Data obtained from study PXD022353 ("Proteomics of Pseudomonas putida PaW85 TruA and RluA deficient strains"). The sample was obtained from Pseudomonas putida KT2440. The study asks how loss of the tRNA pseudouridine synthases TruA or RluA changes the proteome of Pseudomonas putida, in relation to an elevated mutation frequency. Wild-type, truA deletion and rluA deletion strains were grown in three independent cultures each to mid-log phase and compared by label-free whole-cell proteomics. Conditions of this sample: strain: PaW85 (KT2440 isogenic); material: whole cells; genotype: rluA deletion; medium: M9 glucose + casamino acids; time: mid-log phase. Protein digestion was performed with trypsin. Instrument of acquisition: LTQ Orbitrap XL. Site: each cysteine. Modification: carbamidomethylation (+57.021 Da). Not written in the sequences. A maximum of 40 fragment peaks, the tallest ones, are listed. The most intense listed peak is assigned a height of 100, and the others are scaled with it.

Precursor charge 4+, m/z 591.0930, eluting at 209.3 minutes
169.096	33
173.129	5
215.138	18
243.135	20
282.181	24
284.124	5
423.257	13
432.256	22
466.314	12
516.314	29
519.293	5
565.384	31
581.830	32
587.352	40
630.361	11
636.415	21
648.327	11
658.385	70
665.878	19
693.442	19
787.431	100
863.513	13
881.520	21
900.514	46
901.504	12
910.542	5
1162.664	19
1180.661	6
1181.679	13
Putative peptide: RPLVVAGTSLADPALIEAAANIAK (0.90)
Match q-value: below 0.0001
Species: Pseudomonas putida
Observed mass: 2360.343 Da
Ion assignments: 169.096 [internal PA]; 215.138 [internal IE-CO]; 243.135 [internal IE]; 282.181 [internal PAL]; 284.124 [internal ADP]; 432.256 [b9-H2O++]; 466.314 [b4]; 516.314 [y5]; 565.384 [b5]; 581.830 [b12-H2O++]; 587.352 [y6]; 630.361 [b13-H2O++]; 636.415 [b6]; 658.385 [y7]; 665.878 [b14-H2O++]; 693.442 [b7]; 787.431 [y8]; 863.513 [b9-H2O]; 881.520 [b9]; 900.514 [y9]; 1162.664 [b12-H2O]; 1180.661 [b12]; 1181.679 [y12]